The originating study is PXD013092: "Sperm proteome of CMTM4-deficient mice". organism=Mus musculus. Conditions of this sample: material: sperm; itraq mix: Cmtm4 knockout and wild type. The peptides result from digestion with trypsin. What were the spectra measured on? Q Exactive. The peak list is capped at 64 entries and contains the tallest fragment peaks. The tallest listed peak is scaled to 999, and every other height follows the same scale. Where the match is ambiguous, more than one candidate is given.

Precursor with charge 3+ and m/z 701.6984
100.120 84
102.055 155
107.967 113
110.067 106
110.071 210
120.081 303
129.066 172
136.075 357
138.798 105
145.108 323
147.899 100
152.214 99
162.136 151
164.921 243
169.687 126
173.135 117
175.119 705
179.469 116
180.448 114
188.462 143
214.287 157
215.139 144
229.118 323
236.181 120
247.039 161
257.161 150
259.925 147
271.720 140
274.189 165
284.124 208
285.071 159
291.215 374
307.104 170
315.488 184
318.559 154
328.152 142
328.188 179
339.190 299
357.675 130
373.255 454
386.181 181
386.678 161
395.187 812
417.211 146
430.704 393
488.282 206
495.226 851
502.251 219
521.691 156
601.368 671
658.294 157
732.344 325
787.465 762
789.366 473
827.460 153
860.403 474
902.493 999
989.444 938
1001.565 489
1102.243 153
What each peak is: 175.12 y1; 274.19 y2; 373.26 y3; 488.28 y4; 601.37 y5; 787.47 y7; 902.49 y8; 1001.57 y9; 339.19 b2; 502.25 b3; 732.34 b5; 789.37 b6; 395.19 b6(2+); 860.40 b7; 430.70 b7(2+); 989.44 b8; 495.23 b8(2+); 257.16 y2-NH3; 357.68 b5-H2O(2+); 386.18 b6-H2O(2+); 129.07 internal GA; 229.12 internal LD; 328.19 internal LVD; 102.06 immonium E; 110.07 immonium H; 136.08 immonium Y; 145.11 cleaved tag
Likeliest peptide: [iTRAQ4plex]-GHYTEGAELVDSVLDVVR - 0.99
Modified residues: an iTRAQ 4-plex tag on the N-terminus
Chemical formula: C89[13C]3H147N24[15N]O31
Monoisotopic mass: 2102.0766 Da
Error: -1.5 ppm
Share of listed intensity explained: 69%
Bonds covered: 14 of 17
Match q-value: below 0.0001
Precursor neutral mass: 2102.073 Da